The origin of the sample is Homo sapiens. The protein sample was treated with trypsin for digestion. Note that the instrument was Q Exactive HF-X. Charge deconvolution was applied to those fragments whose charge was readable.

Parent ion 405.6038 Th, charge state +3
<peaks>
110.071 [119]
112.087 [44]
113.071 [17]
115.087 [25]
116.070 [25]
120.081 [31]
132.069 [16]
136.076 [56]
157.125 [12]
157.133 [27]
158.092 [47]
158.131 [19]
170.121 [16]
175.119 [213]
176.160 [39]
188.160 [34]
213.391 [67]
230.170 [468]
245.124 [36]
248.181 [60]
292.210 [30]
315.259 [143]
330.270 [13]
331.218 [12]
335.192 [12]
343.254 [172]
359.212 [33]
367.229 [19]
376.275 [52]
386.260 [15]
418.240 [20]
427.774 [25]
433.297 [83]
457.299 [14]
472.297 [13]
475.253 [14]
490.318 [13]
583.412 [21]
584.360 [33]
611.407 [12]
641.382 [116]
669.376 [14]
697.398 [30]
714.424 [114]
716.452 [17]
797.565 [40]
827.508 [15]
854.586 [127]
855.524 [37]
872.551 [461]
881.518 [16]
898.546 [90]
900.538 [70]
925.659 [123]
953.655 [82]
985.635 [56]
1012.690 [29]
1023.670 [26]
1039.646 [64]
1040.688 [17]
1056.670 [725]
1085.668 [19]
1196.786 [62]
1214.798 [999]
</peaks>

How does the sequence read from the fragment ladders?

A precursor at m/z 405.6038 with charge 3+ means a neutral mass of 1213.790 Da.

Reading the y ions from the C-terminus, with water plus a proton (19.018) as the start:
y1 175.119: +156.101 = R
y 418.240: +243.121 = tentatively R + S, order unknown
y 872.551: +454.311 = tentatively K(+229.16) + P, order unknown
Mass difference, last y ion to MH+: 342.25 = L/I with the terminal +229.16

Start at 1.007 (a proton) and follow the b series from the N-terminus:
b1 343.254: +342.247 = L/I with the terminal +229.16
b3 797.565: +454.311 = tentatively K(+229.16) + P, order unknown
b4 854.586: +57.021 = G
b5 953.655: +99.069 = V
b6 1040.688: +87.033 = S
MH+ minus water minus the last b ion: 156.10 = R

What the steps support is (tmt)-L[gap 454.311]GVSR; they leave the rest open. Any L could be I.

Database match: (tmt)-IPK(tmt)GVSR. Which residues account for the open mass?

454.311 = PK(tmt) (calculated 454.311)
Its calculated mass is 1213.791 Da, and the precursor gives 1213.790.

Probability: 0.95
Interpreted peaks:
- immonium R-NH3, 112.087
- y1-NH3, 158.092
- y1, 175.119
- cleaved tag, 230.170
- y2-NH3, 245.124
- a1, 315.259
- b1, 343.254
- y4, 418.240
- y6-H2O++, 427.774
- PK(tmt)GV internal, 611.407
- b3, 797.565
- b4, 854.586
- y6-NH3, 855.524
- y6, 872.551
- a5, 925.659
- b5, 953.655
- a6, 1012.690
- b6, 1040.688
- prec, 1214.798